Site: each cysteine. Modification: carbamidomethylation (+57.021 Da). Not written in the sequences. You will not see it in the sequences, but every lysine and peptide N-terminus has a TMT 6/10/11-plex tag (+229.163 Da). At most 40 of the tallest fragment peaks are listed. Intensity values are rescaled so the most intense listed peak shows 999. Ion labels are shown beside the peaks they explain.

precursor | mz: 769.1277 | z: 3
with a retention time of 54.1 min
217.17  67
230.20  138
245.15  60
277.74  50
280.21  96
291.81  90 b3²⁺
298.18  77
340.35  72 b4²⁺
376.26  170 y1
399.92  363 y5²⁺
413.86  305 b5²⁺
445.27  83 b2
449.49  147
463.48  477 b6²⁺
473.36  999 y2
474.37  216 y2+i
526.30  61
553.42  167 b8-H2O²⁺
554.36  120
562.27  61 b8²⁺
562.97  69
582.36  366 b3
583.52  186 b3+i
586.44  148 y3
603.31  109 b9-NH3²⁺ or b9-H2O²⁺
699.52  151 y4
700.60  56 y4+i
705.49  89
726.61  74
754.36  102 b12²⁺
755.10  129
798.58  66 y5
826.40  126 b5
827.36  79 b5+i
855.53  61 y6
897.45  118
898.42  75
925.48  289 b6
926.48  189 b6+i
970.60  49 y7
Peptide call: QSHPFVPTVLDGVLLPK
Confidence: 99%
Other candidates: nothing close
Mods: only the fixed ones; Monoisotopic mass: 2304.3611 Da; Matched intensity: 78%; Source protein: Carboxylesterase 1E (Ces1e, Q64176); Residues: 314-330; Protein's organism: Mus musculus; Observed mass: 2304.361 Da; Order not shown by the fragments: Q1-S2, P7-T8, V9-L10

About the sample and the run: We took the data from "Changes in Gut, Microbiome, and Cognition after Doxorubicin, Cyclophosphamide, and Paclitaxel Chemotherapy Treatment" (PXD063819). The sample under study is from Mus musculus. Digestion enzyme: trypsin. Recorded on Orbitrap Eclipse. The fragment scans are low resolution (about ±0.5 m/z).